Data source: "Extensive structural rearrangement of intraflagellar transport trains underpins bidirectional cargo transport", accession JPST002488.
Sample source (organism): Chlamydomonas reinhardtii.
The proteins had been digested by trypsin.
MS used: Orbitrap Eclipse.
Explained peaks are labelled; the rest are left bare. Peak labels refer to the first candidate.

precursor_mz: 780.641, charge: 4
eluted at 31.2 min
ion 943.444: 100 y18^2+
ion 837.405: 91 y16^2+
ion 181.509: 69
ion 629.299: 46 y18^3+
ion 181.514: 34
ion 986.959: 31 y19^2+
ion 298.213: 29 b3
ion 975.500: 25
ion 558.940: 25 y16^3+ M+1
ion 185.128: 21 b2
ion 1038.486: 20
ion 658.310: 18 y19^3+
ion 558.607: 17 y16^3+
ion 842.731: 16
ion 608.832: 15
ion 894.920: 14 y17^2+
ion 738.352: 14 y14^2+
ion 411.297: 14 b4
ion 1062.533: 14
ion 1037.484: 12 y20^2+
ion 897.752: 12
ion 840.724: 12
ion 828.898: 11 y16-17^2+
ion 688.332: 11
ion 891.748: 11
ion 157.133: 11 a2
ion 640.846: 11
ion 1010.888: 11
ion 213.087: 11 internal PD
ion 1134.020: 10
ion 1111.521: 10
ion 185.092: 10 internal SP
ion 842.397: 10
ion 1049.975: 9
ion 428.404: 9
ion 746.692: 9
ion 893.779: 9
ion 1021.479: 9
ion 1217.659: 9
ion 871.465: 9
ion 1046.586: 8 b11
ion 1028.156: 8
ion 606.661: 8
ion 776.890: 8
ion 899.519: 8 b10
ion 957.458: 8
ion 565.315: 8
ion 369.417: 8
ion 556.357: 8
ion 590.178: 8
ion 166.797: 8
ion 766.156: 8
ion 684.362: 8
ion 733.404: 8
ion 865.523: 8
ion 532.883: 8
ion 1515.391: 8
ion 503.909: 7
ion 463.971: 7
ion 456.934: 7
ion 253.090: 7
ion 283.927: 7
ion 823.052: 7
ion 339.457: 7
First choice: LALLTASTGAFTSPDPTTGC[+57.0215]PNRVDLGGSSR (probable)
PTMs: carbamidomethylation on C20 | Calculated mass: 3118.5353 Da | Matched intensity: 49% | Cleavages seen: 10 of 30 | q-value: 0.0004 | Protein: Pherophorin domain-containing protein (CHLRE_07g333050v5, A0A2K3DK29) | Protein's organism: Chlamydomonas reinhardtii | Order taken from the database: L1-A2, T5-A10, P16-T17, T18-R31